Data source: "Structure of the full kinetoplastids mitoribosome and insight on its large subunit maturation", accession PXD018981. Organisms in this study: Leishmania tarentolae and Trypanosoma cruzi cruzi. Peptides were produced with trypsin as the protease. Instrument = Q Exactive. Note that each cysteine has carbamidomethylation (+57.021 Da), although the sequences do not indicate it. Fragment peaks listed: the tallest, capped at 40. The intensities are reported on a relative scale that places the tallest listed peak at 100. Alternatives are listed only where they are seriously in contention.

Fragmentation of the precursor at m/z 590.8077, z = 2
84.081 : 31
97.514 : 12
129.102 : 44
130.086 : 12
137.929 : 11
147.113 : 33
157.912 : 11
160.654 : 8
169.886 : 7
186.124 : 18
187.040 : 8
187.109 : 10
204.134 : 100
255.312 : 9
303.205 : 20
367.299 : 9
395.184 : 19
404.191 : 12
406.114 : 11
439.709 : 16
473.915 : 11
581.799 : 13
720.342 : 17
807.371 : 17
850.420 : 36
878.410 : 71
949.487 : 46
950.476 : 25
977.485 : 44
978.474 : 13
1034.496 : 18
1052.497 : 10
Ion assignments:
147.113  y1
204.134  y2
303.205  y3
720.342  b7
807.371  b8
404.191  b8++
878.410  b9
439.709  b9++
977.485  b10
1034.496  b11
129.102  y1-H2O
130.086  y1-NH3
186.124  y2-H2O
187.109  y2-NH3
395.184  b8-H2O++
850.420  a9
949.487  a10
581.799  prec-H2O++
84.081  imm. K-NH3
Hits:
* SSRFGGQSAVGK (highly likely)
Mods: none
Formula: C49H81N17O17
Monoisotopic mass: 1179.5996 Da
Share of listed intensity explained: 80%
Bond coverage: 5 of 11
Neutral mass: 1179.601 Da
Order not shown by the fragments: S1-Q7